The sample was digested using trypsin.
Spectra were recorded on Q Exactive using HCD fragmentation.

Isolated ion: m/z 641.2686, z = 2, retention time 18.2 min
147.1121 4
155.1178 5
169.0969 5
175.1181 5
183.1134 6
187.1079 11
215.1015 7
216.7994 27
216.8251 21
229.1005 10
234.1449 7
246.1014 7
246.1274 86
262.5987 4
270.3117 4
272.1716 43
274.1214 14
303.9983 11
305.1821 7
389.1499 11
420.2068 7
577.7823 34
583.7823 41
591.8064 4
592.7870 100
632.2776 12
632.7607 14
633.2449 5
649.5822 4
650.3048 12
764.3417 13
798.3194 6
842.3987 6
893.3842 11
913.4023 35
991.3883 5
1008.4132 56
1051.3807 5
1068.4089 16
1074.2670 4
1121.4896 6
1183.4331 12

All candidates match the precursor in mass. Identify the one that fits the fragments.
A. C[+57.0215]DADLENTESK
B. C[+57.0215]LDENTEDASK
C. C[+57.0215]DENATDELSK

It's B: C[+57.0215]LDENTEDASK.

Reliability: high
Fragment ions:
147.11 → y1
234.14 → y2
246.13 → a2
274.12 → b2
305.18 → y3
389.15 → b3
420.21 → y4
632.76 → precursor-17^2
650.30 → y6
764.34 → y7
893.38 → y8
991.39 → y9-17
1008.41 → y9
1121.49 → y10